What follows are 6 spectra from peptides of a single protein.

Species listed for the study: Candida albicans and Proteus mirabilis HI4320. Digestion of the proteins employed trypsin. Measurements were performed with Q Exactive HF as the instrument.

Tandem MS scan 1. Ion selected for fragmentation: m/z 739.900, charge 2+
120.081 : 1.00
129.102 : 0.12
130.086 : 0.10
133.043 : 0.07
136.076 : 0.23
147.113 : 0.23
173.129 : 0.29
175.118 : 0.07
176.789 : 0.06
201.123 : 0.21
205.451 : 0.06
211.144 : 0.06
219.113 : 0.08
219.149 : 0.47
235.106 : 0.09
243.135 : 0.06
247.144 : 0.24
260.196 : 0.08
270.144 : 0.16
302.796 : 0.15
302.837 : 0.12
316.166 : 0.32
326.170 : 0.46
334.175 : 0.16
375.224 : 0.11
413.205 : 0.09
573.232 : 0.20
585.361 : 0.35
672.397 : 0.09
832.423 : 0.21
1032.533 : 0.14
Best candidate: VFSLSIC[Carbamidomethyl]SPLDIK
Assignment confidence: secure
Marked peaks:
120.081 → imm. F
129.102 → y1-H2O
130.086 → y1-NH3
133.043 → imm. C(cam)
147.113 → y1
173.129 → SL-CO internal
201.123 → SL internal
211.144 → PL internal
219.149 → a2
235.106 → FS internal
247.144 → b2
260.196 → y2
316.166 → b3-H2O
326.170 → PLD internal
334.175 → b3
375.224 → y3
413.205 → SPLD internal
585.361 → y5
672.397 → y6
832.423 → y7
1032.533 → y9

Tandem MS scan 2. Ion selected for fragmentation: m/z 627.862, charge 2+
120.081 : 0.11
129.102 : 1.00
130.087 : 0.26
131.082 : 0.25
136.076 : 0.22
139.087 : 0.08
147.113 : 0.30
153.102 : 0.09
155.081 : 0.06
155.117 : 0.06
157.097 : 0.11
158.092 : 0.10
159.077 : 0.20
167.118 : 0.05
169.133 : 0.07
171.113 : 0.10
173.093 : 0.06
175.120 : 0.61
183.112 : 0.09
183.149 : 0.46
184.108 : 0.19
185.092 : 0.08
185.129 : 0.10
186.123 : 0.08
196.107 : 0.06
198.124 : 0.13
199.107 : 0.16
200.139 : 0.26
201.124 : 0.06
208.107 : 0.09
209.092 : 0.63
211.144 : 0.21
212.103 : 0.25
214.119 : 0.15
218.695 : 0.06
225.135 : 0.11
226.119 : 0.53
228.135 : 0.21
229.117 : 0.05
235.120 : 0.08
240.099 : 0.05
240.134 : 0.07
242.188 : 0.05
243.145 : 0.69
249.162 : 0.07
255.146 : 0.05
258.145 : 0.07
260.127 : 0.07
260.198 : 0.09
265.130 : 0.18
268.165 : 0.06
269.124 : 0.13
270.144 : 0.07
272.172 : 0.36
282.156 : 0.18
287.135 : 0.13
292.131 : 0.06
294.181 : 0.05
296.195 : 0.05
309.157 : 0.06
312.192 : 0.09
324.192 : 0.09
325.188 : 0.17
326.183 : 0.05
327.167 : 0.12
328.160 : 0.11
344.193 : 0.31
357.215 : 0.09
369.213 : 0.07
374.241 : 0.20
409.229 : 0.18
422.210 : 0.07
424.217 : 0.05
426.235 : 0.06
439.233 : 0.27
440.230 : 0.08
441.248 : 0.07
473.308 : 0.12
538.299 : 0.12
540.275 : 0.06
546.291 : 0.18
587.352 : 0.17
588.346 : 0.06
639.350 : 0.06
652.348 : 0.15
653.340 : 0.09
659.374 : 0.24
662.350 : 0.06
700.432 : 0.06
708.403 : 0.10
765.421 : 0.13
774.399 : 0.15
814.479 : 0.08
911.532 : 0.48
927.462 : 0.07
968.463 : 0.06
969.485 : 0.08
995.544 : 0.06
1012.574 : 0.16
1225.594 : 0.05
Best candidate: NKTPNINVNIK
Assignment confidence: secure
Marked peaks:
129.102 → y1-H2O
130.087 → y1-NH3
147.113 → y1
225.135 → b2-H2O
226.119 → b2-NH3
242.188 → y2-H2O
243.145 → b2
260.198 → y2
294.181 → y5++
325.188 → PNI internal
326.183 → b3-H2O
327.167 → b3-NH3
328.160 → NVN internal
344.193 → b3
357.215 → y3-NH3
374.241 → y3
424.217 → b4-NH3
426.235 → TPNI internal
439.233 → PNIN internal
441.248 → b4
473.308 → y4
538.299 → PNINV internal
546.291 → b10-NH3++
587.352 → y5
700.432 → y6
814.479 → y7
911.532 → y8
1012.574 → y9

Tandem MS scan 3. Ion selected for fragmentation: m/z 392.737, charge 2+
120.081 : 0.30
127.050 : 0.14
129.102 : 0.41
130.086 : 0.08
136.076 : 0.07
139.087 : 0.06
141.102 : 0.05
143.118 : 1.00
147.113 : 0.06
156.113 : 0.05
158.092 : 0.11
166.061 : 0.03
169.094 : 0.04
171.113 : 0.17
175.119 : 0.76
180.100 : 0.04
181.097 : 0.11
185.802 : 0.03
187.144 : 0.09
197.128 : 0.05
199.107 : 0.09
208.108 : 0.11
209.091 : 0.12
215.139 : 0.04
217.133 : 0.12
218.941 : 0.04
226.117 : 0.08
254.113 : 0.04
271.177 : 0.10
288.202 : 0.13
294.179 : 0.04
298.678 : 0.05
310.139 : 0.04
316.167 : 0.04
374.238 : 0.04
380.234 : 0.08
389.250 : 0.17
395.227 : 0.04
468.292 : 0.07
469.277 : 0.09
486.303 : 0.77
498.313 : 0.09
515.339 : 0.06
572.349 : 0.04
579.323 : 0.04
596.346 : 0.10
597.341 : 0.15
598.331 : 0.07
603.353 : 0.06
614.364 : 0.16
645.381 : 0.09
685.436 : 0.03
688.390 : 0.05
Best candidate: GIQPTLR
Assignment confidence: secure
Marked peaks:
143.118 → a2
158.092 → y1-NH3
171.113 → b2
175.119 → y1
181.097 → PT-H2O internal
187.144 → TL-CO internal
197.128 → TL-H2O internal
199.107 → PT internal
215.139 → TL internal
226.117 → QP internal
271.177 → a3
288.202 → y2
298.678 → y5-H2O++
389.250 → y3
468.292 → y4-H2O
469.277 → y4-NH3
486.303 → y4
596.346 → y5-H2O
597.341 → y5-NH3
614.364 → y5

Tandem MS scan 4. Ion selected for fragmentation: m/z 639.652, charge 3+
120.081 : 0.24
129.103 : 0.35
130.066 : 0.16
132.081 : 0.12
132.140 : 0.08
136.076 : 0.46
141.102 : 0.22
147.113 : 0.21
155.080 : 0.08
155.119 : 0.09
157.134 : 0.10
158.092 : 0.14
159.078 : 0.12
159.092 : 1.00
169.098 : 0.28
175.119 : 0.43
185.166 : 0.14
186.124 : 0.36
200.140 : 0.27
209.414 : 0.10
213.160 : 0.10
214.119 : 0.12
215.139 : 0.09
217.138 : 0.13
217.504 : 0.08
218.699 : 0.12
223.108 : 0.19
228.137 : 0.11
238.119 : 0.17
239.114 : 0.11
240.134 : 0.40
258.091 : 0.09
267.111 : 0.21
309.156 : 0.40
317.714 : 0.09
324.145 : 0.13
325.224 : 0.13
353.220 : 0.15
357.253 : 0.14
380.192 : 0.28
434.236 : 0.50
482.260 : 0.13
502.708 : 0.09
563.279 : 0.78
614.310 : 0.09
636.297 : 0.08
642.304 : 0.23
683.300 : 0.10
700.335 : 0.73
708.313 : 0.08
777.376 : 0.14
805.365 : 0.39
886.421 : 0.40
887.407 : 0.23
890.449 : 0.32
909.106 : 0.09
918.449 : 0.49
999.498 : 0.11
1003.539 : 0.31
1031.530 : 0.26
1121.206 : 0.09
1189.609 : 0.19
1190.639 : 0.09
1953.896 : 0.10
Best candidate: VERPC[Carbamidomethyl]YLIWHESTAR
Assignment confidence: secure
Marked peaks:
136.076 → imm. Y
158.092 → y1-NH3
159.092 → imm. W
175.119 → y1
239.114 → HE-CO internal
258.091 → PC[Carbamidomethyl] internal
267.111 → HE internal
324.145 → WH internal
434.236 → y4
563.279 → y5
614.310 → a5
642.304 → b5
700.335 → y6
777.376 → a6
805.365 → b6
886.421 → y7
890.449 → a7
918.449 → b7
999.498 → y8
1003.539 → a8
1031.530 → b8

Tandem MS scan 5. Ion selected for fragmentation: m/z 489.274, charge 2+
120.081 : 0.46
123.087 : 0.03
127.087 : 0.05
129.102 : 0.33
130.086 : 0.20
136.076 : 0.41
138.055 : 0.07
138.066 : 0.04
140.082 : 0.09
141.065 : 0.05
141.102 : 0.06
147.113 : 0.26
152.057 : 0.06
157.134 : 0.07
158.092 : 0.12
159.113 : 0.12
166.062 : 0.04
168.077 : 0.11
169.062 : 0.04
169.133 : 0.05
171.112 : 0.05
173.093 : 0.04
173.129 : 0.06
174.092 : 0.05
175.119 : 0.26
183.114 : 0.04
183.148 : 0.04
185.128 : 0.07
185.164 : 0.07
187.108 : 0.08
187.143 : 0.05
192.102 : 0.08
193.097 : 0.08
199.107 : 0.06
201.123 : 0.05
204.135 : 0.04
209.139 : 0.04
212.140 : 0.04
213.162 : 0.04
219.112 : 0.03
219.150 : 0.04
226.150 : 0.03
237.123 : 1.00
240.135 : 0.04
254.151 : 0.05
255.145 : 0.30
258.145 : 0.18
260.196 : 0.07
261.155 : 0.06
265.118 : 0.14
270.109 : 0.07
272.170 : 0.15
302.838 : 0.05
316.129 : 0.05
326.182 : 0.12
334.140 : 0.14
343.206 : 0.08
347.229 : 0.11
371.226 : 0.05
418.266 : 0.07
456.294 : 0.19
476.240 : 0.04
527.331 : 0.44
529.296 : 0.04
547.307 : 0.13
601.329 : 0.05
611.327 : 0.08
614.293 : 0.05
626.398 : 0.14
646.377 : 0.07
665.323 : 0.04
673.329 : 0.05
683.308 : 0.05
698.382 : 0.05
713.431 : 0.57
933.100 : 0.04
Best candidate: TYSVAIAPR
Assignment confidence: secure
Marked peaks:
136.076 → imm. Y
157.134 → AI-CO internal
158.092 → y1-NH3
159.113 → SV-CO internal
171.112 → VA internal
175.119 → y1
185.128 → AI internal
187.108 → SV internal
237.123 → a2
240.135 → SVA-H2O internal
255.145 → y2-NH3
258.145 → SVA internal
265.118 → b2
272.170 → y2
326.182 → y3-NH3
334.140 → b3-H2O
343.206 → y3
371.226 → SVAI internal
456.294 → y4
527.331 → y5
626.398 → y6
713.431 → y7
Likely also present: QGFVEASLK/2 at m/z 489.77, with y1 147.113, y2 260.196, y3 347.229, y4 418.266, y5 547.307, y6 646.377

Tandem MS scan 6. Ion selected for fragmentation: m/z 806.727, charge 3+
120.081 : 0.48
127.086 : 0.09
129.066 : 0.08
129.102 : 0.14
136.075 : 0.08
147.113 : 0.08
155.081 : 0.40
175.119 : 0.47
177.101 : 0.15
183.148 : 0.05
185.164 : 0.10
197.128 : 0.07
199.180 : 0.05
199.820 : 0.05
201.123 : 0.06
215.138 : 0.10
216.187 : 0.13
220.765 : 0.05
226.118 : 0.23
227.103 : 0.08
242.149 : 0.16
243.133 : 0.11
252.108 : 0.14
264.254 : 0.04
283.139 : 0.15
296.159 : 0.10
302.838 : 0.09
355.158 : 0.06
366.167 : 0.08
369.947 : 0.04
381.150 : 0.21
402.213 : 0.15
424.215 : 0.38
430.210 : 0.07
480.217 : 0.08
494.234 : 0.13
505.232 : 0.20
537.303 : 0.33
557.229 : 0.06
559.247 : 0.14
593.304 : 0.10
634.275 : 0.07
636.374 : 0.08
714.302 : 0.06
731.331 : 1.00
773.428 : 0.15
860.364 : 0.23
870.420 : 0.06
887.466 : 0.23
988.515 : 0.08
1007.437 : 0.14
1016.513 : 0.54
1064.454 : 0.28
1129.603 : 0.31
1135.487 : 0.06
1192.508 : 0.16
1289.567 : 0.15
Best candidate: [Gln->pyro-Glu]-QALQLVHNELPGAGFEPEQSDR
Assignment confidence: secure
Marked peaks:
120.081 → imm. F
129.066 → GA internal
155.081 → a2
175.119 → y1
215.138 → EL-CO internal
226.118 → PGA internal
227.103 → EP internal
242.149 → LQ internal
243.133 → EL internal
252.108 → HN internal
283.139 → PGAG internal
296.159 → b3
355.158 → PEQ internal
366.167 → y6++
381.150 → HNE internal
424.215 → b4
480.217 → VHNE internal
494.234 → HNEL internal
505.232 → y4
537.303 → b5
559.247 → y10-H2O++
634.275 → y5
636.374 → b6
714.302 → y6-NH3
731.331 → y6
773.428 → b7
860.364 → y7
887.466 → b8
988.515 → a9
1007.437 → y8
1016.513 → b9
1064.454 → y9
1129.603 → b10
1135.487 → y10
1192.508 → y11
1289.567 → y12

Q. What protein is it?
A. LysR-family transcriptional regulator (leuO, B4F123, Proteus mirabilis).

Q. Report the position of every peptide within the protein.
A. GIQPTLR (75-81), QALQLVHNELPGAGFEPEQSDR (91-112), VFSLSICSPLDIK (113-125), NKTPNINVNIK (136-146), TYSVAIAPR (253-261), VERPCYLIWHESTAR (283-297).

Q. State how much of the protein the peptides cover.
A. 77 of 314 residues (25%).